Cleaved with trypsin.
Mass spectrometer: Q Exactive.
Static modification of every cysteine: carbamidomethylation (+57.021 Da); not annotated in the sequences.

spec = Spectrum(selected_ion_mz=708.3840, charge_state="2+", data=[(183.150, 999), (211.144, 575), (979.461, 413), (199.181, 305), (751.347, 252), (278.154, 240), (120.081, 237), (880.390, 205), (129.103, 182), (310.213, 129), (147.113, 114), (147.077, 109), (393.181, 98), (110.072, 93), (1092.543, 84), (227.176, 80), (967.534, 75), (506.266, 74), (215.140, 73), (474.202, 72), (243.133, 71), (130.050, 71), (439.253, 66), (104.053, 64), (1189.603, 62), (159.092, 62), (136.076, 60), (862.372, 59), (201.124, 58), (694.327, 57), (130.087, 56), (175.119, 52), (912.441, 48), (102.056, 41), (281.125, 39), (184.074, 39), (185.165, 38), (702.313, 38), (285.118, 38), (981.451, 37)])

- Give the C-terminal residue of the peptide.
  Lysine [K].

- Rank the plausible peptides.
  1) LIPIVEGGMLDMK, probability 99%

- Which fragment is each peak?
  [(147.113, "y1"), (278.154, "y2"), (393.181, "y3"), (506.266, "y4"), (694.327, "y6"), (751.347, "y7"), (880.390, "y8"), (979.461, "y9"), (1092.543, "y10"), (1189.603, "y11"), (227.176, "b2"), (129.103, "y1-H2O"), (130.087, "y1-NH3"), (199.181, "a2"), (310.213, "internal PIV"), (439.253, "internal PIVE"), (102.056, "immonium E"), (104.053, "immonium M")]